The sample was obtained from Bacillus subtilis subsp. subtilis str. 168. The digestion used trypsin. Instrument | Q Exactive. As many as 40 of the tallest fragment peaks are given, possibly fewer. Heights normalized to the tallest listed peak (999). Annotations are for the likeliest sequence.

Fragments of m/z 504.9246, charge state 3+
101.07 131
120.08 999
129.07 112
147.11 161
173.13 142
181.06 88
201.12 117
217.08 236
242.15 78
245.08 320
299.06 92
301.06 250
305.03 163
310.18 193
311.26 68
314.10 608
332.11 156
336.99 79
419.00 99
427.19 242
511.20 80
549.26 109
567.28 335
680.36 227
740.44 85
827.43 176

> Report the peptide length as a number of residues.
Its length is 12 residues.

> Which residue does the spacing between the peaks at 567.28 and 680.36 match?
The match is leucine or isoleucine (L/I): gap 113.08, residue mass 113.08.

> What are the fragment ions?
147.11	y1 +K
310.18	y2 +Y
567.28	y4 +EQ
680.36	y5 +I
827.43	y6 +F
245.08	b2 +DE
332.11	b3 +S
549.26	y4-H2O
314.10	b3-H2O
427.19	b4-H2O
217.08	a2
173.13	int. SI-CO
201.12	int. SI
242.15	int. IQ
101.07	immonium Q
120.08	immonium F

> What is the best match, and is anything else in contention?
{"DESIIQFIEQYK": "99%"}

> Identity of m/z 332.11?
m/z 332.11 = b3; the first 3 residues (DES), charge 1+.